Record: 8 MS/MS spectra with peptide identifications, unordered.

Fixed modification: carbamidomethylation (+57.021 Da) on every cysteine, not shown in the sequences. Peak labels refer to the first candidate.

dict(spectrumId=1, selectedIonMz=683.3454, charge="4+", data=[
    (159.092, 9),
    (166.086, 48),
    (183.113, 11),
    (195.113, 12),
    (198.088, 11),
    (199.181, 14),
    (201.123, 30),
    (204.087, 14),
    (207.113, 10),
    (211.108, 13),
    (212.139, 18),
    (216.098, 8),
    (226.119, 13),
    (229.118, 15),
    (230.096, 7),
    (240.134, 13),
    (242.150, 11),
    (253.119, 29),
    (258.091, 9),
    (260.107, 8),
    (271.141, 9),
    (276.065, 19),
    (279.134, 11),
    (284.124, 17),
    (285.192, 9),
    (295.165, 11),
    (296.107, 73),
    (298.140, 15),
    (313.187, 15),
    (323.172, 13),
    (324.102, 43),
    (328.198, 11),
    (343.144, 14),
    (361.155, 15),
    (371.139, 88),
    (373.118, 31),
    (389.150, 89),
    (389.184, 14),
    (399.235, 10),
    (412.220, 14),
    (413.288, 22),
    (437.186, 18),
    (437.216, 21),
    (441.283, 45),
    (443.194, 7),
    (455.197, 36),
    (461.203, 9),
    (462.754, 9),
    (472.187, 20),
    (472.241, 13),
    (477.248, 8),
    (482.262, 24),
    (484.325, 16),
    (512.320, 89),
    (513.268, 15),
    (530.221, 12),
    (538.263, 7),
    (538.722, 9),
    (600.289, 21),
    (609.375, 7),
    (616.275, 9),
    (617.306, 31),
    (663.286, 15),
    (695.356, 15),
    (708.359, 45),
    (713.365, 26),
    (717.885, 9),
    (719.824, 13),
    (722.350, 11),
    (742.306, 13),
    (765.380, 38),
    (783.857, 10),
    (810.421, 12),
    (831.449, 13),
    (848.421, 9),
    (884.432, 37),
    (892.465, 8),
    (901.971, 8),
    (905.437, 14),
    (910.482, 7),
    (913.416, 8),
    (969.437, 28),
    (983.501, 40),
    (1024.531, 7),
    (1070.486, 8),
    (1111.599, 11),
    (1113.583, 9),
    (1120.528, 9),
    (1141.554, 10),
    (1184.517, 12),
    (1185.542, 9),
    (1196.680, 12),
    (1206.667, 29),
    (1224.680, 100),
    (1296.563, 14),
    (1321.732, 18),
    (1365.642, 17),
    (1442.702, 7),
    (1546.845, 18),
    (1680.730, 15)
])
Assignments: 1224.68: b12; 512.32: b6; 166.09: y1; 708.36: y6; 441.28: b5; 983.50: b10; 765.38: y7; 884.43: b9; 373.12: int PCD; 253.12: y2; 1206.67: b12-H2O; 969.44: y9; 713.37: int PCDVKL; 482.26: y4; 413.29: a5; 437.22: int PPQN; 472.19: int PCDV; 1321.73: b13; 212.14: b5-H2O 2+; 1546.85: b15; 284.12: int GPE; 484.33: a6; 313.19: int AGAI; 412.22: int GPEK; 905.44: y9-CH4SO; 323.17: int PPQ; 240.13: b3-NH3; 1196.68: a12; 1184.52: y11; 328.20: b4; 242.15: int GAI; 183.11: b2-NH3; 1111.60: b11; 848.42: y8-CH4SO; 1120.53: y11-CH4SO; 1070.49: y10; 538.26: int PPQNT; 1442.70: y14-CH4SO; 609.38: b7
Rank 1: KAGAIAPCDVKLPPQNTGM[+15.9949]GPEKTSF - confident

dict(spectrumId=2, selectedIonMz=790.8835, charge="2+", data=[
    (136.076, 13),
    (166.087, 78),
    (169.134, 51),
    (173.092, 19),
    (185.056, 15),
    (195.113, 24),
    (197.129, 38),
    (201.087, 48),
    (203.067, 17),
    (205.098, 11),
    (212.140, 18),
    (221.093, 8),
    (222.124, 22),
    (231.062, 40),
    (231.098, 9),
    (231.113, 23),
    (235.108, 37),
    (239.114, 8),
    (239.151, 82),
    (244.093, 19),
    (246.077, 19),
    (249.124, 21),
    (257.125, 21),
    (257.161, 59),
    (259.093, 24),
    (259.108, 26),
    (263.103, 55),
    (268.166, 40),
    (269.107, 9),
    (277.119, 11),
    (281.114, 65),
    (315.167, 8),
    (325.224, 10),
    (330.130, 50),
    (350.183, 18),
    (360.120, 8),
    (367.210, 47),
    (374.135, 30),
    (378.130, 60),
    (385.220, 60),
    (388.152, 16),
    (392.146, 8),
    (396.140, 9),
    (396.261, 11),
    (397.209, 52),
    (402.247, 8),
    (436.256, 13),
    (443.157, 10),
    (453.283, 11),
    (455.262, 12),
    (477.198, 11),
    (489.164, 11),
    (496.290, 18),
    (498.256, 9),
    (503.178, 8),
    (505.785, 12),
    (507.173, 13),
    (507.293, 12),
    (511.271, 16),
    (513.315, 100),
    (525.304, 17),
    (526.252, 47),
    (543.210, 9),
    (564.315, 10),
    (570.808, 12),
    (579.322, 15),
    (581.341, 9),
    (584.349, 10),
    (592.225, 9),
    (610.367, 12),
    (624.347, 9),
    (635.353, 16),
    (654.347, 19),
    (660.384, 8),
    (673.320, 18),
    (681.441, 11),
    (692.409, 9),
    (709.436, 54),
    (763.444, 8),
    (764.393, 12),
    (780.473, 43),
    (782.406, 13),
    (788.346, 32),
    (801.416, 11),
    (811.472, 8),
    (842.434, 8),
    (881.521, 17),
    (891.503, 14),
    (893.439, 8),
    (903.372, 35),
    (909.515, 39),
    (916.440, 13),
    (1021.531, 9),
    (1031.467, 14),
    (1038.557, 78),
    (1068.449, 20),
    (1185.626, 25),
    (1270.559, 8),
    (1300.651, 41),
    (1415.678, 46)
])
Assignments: 513.32: b4; 239.15: b2-H2O; 1038.56: b9; 166.09: y1; 281.11: y2; 385.22: b3; 378.13: y3-H2O; 257.16: b2; 263.10: y2-H2O; 709.44: b6; 397.21: int PVAE; 169.13: int PV-CO; 330.13: int AEE; 201.09: int AE; 526.25: int PVAEE; 367.21: b3-H2O; 1415.68: b12; 780.47: b7; 1300.65: b11; 231.06: int DD; 268.17: int PVA; 909.52: b8; 197.13: int PV; 374.14: int EFD-H2O; 259.11: int EF-H2O; 1185.63: b10; 259.09: int EE; 249.12: int EF-CO; 257.13: int QQ; 1068.45: y9; 173.09: int AE-CO; 496.29: b4-NH3; 673.32: int PVAEEF; 881.52: a8; 203.07: int DD-CO; 511.27: b9-NH3 2+; 891.50: b8-H2O; 507.17: int EFDD; 455.26: b8 2+; 610.37: b5; 277.12: int EF; 396.26: int KPVA; 681.44: a6; 453.28: int QKPV; 477.20: int AEEF; 325.22: int KPV; 543.21: y4; 231.10: int EE-CO; 692.41: b6-NH3; 396.14: y3; 1021.53: b9-NH3; 392.15: int EFD; 763.44: b7-NH3
Rank 1: KQQKPVAEEFDDF - confident

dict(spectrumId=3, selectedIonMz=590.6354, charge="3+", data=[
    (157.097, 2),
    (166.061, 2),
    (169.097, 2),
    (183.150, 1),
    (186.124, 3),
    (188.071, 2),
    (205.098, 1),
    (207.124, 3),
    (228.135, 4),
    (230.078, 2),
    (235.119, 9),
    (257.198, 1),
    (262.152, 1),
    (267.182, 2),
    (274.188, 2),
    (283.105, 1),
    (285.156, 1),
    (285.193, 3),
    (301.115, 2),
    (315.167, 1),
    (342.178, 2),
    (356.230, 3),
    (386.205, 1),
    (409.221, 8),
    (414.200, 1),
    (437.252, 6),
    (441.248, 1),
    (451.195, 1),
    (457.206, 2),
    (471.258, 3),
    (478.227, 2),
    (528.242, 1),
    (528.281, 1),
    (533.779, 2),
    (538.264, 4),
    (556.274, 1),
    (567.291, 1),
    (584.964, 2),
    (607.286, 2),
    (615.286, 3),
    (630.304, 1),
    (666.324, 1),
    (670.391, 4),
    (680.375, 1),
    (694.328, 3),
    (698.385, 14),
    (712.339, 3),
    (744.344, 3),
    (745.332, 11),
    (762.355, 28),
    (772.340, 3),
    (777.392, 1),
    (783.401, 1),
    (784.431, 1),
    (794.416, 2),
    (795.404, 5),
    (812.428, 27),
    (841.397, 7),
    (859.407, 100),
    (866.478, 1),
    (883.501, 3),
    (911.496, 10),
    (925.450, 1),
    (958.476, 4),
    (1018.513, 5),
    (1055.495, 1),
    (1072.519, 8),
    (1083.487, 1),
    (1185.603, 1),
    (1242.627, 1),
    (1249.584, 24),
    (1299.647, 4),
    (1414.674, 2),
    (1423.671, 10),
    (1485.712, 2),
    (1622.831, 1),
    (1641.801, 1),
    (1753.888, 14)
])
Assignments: 859.41: y7; 762.36: y6; 812.43: b9; 698.39: b8; 745.33: y6-NH3; 911.50: b10; 235.12: int PH; 409.22: y3; 1072.52: y9; 841.40: y7-H2O; 795.40: b9-NH3; 958.48: y8; 538.26: y4; 670.39: a8; 1299.65: y12; 228.14: int IN; 694.33: int PHSESR; 186.12: b2; 883.50: a10; 471.26: b5; 207.12: int PH-CO; 285.19: b3; 356.23: b4; 744.34: y6-H2O; 1485.71: y14; 1414.67: y13; 301.12: int ADGG; 169.10: b2-NH3; 267.18: b3-H2O; 342.18: int GGIN; 607.29: y5-H2O; 157.10: int GV; 584.96: precursor-NH3 3+; 794.42: b9-H2O; 230.08: int DGG; 257.20: a3; 567.29: b7-H2O; 285.16: int GIN; 1641.80: y16; 1185.60: y10; 680.38: b8-H2O; 528.28: b6; 1242.63: y11; 1055.50: y9-NH3; 784.43: a9; 451.20: int PHSE
Rank 1: KGVADGGINVPHSESRF - confident

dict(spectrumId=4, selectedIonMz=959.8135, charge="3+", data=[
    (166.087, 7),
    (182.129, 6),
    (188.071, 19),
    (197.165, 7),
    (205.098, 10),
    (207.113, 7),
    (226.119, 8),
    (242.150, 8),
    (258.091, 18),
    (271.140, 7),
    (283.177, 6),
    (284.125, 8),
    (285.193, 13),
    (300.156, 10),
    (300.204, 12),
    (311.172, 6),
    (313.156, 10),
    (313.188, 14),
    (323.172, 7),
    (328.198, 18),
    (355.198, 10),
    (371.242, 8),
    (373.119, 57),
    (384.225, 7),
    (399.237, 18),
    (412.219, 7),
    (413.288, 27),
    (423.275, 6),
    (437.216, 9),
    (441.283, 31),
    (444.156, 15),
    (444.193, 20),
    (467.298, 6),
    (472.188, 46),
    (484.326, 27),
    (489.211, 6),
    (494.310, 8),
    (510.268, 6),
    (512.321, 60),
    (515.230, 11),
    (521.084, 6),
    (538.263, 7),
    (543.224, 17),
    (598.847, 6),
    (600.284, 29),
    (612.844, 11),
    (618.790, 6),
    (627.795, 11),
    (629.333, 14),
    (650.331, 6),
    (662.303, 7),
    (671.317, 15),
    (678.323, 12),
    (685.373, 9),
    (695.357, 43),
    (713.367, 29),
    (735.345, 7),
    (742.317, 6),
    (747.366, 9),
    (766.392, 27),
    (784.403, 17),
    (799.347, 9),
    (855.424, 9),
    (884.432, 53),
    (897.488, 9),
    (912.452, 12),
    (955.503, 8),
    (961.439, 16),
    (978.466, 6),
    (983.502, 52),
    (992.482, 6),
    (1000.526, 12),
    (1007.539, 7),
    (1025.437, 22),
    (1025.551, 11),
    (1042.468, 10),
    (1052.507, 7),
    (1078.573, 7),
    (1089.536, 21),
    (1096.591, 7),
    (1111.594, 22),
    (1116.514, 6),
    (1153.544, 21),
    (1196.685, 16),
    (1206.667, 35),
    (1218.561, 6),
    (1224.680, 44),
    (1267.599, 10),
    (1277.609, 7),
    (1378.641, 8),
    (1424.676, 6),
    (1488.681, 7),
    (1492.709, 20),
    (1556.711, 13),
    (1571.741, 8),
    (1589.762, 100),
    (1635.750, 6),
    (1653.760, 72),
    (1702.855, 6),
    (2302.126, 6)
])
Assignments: 1589.76: y15-CH4SO; 1653.76: y15; 512.32: b6; 373.12: int PCD; 884.43: b9; 983.50: b10; 472.19: int PCDV; 1224.68: b12; 1206.67: b12-H2O; 441.28: b5; 713.37: int PCDVKL; 600.28: int PCDVK; 484.33: a6; 413.29: a5; 1111.59: b11; 1492.71: y14-CH4SO; 328.20: b4; 1196.69: a12; 444.16: int APCD; 629.33: y5; 313.19: int AGAI; 1556.71: y14; 912.45: y8; 300.20: a4; 612.84: b12 2+; 313.16: y2; 355.20: int PEK; 1042.47: y9-NH3; 1267.60: y12-CH4SO; 437.22: int PPQN; 855.42: y7; 242.15: int GAI; 284.13: int GPE; 955.50: a10; 494.31: b6-H2O; 1052.51: y10-CH4SO; 538.26: int PPQNT; 323.17: int PPQ; 166.09: y1; 412.22: int GPEK; 1116.51: y10; 311.17: b4-NH3; 182.13: b2-H2O; 2302.13: y21-CH4SO; 423.28: b5-H2O; 1702.86: y16-CH4SO; 1635.75: y15-H2O
Rank 1: KAGAIAPCDVKLPPQNTGM[+15.9949]GPEKTSFF - confident

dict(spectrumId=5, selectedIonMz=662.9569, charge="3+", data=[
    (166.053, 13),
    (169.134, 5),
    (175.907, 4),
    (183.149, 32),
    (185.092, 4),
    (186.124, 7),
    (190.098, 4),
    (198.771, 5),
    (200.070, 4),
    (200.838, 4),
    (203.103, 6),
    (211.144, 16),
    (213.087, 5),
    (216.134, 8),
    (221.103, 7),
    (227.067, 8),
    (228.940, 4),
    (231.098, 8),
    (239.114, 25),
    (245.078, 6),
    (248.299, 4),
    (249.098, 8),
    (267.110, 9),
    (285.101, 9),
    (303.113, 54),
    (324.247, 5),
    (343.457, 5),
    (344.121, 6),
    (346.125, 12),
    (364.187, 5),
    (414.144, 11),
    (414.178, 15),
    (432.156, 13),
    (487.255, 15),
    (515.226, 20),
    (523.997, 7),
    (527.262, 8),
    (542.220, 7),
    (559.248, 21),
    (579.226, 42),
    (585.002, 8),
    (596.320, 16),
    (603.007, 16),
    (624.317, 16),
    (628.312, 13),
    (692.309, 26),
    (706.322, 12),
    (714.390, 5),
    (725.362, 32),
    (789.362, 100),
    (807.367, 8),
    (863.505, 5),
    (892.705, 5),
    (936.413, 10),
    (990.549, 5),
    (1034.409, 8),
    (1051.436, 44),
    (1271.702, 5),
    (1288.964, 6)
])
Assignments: 789.36: y6; 303.11: y2; 1051.44: b9; 579.23: y4; 725.36: y6-CH4SO; 183.15: int PI-CO; 692.31: y5; 239.11: y2-CH4SO; 559.25: b5; 515.23: y4-CH4SO; 624.32: int PIFEH; 211.14: int PI; 414.18: int FEH; 487.26: int PIFE; 628.31: y5-CH4SO; 432.16: y3; 166.05: y1; 346.13: int TED; 706.32: b6; 414.14: y3-H2O; 936.41: b8; 285.10: y2-H2O; 267.11: int EH; 216.13: b2; 527.26: int IFEH; 807.37: b7; 231.10: int TE; 227.07: int ED-H2O; 1034.41: b9-NH3; 249.10: int EH-H2O; 542.22: b5-NH3; 344.12: int NND; 203.10: int TE-CO; 245.08: int ED; 213.09: int TE-H2O
Rank 1: SKNNDFTEDFPIFEHM[+15.9949] - confident

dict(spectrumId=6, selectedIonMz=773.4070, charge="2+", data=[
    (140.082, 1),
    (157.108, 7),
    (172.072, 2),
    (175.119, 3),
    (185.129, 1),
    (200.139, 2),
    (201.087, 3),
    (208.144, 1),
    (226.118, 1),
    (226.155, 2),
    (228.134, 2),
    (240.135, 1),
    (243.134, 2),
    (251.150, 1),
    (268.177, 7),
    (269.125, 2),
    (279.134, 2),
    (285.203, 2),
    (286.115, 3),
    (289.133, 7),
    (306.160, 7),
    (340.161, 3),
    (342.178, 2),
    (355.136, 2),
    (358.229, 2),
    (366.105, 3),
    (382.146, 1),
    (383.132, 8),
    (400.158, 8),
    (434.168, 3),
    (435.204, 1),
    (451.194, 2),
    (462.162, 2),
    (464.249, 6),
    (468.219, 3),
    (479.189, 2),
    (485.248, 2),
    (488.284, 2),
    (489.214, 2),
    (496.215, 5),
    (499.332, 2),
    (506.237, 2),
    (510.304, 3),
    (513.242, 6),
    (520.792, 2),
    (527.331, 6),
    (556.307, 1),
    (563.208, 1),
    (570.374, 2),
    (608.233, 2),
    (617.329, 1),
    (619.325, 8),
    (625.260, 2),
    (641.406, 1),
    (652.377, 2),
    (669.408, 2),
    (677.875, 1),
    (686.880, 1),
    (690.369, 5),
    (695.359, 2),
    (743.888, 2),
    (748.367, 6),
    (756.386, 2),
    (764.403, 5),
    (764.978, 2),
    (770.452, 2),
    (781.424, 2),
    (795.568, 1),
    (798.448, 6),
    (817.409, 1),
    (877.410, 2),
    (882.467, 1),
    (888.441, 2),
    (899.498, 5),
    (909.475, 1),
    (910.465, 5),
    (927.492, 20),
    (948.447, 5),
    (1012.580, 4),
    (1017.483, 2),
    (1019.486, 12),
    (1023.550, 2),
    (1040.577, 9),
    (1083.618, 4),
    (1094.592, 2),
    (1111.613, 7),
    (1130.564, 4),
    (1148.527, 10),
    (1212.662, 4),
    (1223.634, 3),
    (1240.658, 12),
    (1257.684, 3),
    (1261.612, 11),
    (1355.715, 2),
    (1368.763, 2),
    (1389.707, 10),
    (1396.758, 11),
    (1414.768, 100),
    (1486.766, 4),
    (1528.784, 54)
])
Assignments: 927.49: b8; 1240.66: b11; 1019.49: y9; 1396.76: b12; 1261.61: y11; 1148.53: y10; 1389.71: y12; 1040.58: b9; 619.33: y5; 306.16: y2; 268.18: b2-NH3; 289.13: y2-NH3; 1111.61: b10; 798.45: b7; 464.25: b8 2+; 748.37: y6; 527.33: b4; 948.45: y8; 910.47: b8-NH3; 690.37: b12-NH3 2+; 764.40: precursor-H2O 2+; 899.50: a8; 1212.66: a11; 1012.58: a9; 1083.62: a10; 201.09: int EA; 1223.63: b11-NH3; 510.30: b4-NH3; 781.42: b7-NH3; 1368.76: a12; 877.41: y7; 652.38: b6-NH3; 770.45: a7; 243.13: int IE; 695.36: y12 2+; 285.20: b2; 1094.59: b10-NH3; 669.41: b6; 520.79: b9 2+; 506.24: y4; 489.21: y4-NH3; 1023.55: b9-NH3; 909.48: b8-H2O; 556.31: b10 2+; 185.13: int IA; 435.20: y3; 641.41: a6
Rank 1: RKIEAAEEIAERM - confident

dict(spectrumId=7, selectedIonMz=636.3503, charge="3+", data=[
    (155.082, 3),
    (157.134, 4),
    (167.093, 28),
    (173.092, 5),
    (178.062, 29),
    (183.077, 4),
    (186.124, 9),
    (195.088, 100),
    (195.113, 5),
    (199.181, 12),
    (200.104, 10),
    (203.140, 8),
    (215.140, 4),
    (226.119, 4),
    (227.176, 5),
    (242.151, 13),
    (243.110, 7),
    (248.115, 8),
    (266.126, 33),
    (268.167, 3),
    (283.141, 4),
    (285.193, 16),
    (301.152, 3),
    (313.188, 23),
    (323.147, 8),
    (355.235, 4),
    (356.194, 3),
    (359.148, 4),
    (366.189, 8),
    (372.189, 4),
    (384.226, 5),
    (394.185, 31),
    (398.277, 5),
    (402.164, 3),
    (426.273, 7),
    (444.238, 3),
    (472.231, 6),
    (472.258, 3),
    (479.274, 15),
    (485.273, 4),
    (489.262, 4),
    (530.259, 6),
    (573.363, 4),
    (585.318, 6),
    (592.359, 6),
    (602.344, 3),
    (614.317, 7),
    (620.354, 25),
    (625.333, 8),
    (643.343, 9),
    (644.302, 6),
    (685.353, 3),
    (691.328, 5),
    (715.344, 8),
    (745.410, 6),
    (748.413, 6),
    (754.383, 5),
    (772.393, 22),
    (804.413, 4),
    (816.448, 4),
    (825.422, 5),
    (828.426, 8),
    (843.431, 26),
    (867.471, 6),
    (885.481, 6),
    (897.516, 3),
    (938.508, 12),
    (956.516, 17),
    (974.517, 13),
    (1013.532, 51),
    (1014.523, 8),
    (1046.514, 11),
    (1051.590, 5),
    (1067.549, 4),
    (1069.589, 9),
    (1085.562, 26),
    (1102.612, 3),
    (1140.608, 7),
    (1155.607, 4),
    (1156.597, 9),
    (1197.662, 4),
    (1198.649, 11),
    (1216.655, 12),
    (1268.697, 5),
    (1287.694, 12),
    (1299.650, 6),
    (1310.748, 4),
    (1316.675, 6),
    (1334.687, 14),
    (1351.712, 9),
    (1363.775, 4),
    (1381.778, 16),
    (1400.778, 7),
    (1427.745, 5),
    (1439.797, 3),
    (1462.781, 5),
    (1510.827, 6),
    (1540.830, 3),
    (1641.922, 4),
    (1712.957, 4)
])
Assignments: 195.09: b2; 266.13: b3; 394.19: b5; 167.09: a2; 620.35: b7; 313.19: int AGAI; 956.52: y10-H2O; 1334.69: b16; 974.52: y10; 242.15: int GAI; 1287.69: y14; 1216.66: y13; 199.18: int II-CO; 1198.65: y13-H2O; 200.10: int AGA; 186.12: int GK; 203.14: y2; 323.15: b4; 248.12: b3-H2O; 366.19: a5; 1400.78: y15; 748.41: b9; 745.41: y7; 592.36: a7; 1316.68: b16-H2O; 227.18: int II; 173.09: int TA; 1462.78: b17; 816.45: y8; 1712.96: y19; 355.24: int GAII; 489.26: b6-H2O; 573.36: y5; 372.19: int AGDK; 1641.92: y18; 1102.61: y11; 602.34: b7-H2O; 301.15: int GDK; 155.08: int TA-H2O
Rank 1: GHAGAIIAGGKGTAGDKIEAL - confident

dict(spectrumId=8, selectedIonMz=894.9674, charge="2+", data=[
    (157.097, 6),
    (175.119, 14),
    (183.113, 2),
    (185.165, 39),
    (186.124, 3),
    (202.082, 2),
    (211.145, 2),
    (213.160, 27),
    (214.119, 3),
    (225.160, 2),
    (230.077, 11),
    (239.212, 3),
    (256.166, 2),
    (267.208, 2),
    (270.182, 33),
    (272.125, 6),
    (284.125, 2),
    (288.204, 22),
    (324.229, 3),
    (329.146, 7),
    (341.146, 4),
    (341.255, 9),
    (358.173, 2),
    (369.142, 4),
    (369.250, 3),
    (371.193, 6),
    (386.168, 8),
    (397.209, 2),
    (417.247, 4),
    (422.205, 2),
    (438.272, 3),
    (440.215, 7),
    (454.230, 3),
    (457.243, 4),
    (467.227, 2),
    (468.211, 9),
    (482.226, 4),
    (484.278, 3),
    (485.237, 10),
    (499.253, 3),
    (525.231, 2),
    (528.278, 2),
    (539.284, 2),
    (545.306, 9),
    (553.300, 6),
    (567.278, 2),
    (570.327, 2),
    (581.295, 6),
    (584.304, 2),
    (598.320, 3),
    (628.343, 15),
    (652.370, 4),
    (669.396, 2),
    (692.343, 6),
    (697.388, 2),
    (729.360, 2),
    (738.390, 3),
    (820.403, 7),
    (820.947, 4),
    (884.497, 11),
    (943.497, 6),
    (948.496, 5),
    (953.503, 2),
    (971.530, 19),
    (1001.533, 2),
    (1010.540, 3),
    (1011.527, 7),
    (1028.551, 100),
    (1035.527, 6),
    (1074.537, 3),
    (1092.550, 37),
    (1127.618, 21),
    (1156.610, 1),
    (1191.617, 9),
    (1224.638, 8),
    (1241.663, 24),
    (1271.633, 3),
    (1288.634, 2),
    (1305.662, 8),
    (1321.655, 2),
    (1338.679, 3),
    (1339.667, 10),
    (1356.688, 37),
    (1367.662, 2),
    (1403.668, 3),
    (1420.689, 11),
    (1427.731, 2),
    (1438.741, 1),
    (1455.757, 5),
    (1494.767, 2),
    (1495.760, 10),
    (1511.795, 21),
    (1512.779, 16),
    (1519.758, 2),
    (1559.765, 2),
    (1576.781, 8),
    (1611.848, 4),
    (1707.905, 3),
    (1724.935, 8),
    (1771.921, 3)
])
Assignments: 1028.55: y9-CH4SO; 185.17: a2; 1092.55: y9; 1356.69: y12-CH4SO; 270.18: b3; 213.16: b2; 1241.66: y11-CH4SO; 288.20: y2; 1127.62: y10-CH4SO; 971.53: y8-CH4SO; 1512.78: y14-CH4SO; 628.34: y5-CH4SO; 175.12: y1; 884.50: y7-CH4SO; 1420.69: y12; 341.26: a4; 545.31: y4; 1191.62: y10; 1576.78: y14; 386.17: int GVDN; 1305.66: y11; 329.15: int VDN; 820.40: y6; 581.30: b6-NH3; 371.19: int QEI; 272.13: int GVD; 1035.53: y8; 692.34: y5; 948.50: y7; 1455.76: y13-CH4SO; 417.25: y3; 1611.85: y15-CH4SO; 484.28: b5; 598.32: b6; 1403.67: y12-NH3; 1074.54: y9-H2O; 369.25: b4; 256.17: int VGV; 697.39: b7; 1559.77: y14-NH3; 1288.63: y11-NH3; 528.28: y4-NH3; 669.40: a7; 570.33: a6; 358.17: int NVGS; 1519.76: y13
Rank 1: LVGVDNVGSKQM[+15.9949]QEIR - confident

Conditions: The origin of the sample is Caenorhabditis elegans. Peptides were produced with chymotrypsin as the protease.